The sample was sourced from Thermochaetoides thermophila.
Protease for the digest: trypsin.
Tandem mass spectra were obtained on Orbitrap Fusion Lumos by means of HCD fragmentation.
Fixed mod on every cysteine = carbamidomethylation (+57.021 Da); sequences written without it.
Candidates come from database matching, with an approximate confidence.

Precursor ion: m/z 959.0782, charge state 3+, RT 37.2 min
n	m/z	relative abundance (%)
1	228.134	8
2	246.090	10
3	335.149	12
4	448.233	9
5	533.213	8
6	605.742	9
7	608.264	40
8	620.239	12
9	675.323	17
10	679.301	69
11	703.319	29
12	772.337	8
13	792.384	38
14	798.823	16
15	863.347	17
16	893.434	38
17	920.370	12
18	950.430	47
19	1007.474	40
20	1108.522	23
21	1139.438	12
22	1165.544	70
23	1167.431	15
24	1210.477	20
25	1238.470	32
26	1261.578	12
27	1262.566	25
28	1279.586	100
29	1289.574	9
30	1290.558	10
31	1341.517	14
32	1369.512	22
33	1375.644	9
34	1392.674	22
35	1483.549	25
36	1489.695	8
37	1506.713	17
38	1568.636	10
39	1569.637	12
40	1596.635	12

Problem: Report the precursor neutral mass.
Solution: 2874.213 Da, from (m/z − 1.00728) × 3.

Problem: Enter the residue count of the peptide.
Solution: 25 residues.

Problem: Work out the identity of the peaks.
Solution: 335.149 (y2), 448.233 (y3), 608.264 (y4), 679.301 (y5), 792.384 (y6), 893.434 (y7), 1007.474 (y8), 1108.522 (y9), 1165.544 (y10), 1279.586 (y11), 1392.674 (y12), 1506.713 (y13), 533.213 (b4), 703.319 (b6), 863.347 (b7), 920.370 (b8), 1167.431 (b10), 1238.470 (b11), 1369.512 (b12), 1483.549 (b13), 1596.635 (b14), 798.823 (b14^2+), 1261.578 (y11-H2O), 1262.566 (y11-NH3), 1375.644 (y12-NH3), 1489.695 (y13-NH3), 675.323 (a6), 1139.438 (a10), 1210.477 (a11), 1341.517 (a12), 1568.636 (a14), 228.134 (NI internal), 246.090 (MN internal), 1569.637 (a14 13C)

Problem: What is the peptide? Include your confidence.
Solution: SCREGICGSCAMNINGTNTLACLCR (near certain)

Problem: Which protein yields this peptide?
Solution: Succinate dehydrogenase [ubiquinone] iron-sulfur subunit, mitochondrial (CTHT_0054850, G0SBU7, Chaetomium thermophilum), residues 108 to 132.

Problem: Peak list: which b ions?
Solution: b4, b6, b7, b8, b10, b11, b12, b13 and b14.

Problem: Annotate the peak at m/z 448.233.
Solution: At m/z 448.233 the ion is y3, which denotes the last 3 residues (LCR), charge 1+.

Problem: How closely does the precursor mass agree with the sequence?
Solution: The m/z calculates to 959.0780, so the error is +0.2 ppm.